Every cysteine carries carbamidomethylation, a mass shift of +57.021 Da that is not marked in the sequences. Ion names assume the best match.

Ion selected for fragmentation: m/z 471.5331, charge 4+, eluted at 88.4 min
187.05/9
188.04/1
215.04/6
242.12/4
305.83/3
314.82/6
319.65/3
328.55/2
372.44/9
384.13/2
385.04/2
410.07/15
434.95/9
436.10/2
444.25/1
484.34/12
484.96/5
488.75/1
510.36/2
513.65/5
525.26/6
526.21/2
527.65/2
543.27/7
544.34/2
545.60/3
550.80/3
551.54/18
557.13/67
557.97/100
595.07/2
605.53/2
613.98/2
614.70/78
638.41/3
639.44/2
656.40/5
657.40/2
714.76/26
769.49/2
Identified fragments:
a2	187.05
b2	215.04
y10+++	372.44
y11+++	410.07
y8++	434.95
y9++	484.34
b5-H2O	525.26
b5	543.27
b5 M+1	544.34
y15+++	557.13
y10++	557.97
y11++	614.70
b6-H2O	638.41
b6-H2O M+1	639.44
b6	656.40
b6 M+1	657.40
y13++	714.76
b7	769.49
Top candidate: TILQSILFVTGNKHKLA - very strong
Monoisotopic mass: 1882.1040 Da
Matched intensity: 83%
Backbone bonds with an ion: 7 of 16
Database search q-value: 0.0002
From protein: Inosine triphosphate pyrophosphatase (SPCC830.10, Q9UU89)
Position in protein: 2-18
Order not shown by the fragments: T1-I2, L3-Q4, T10-A17

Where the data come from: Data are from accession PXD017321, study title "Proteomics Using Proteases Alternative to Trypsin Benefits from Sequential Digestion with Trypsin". The sample comes from Schizosaccharomyces pombe OY26. Sample conditions: strain: oy26; material: whole cell lysate; extract: in-gel digest with AspN. Enzyme used for proteolysis: Asp-N. Fragmentation by CID; spectra measured on LTQ Orbitrap Elite. Fragment masses are of low resolution, good to about 0.5 m/z.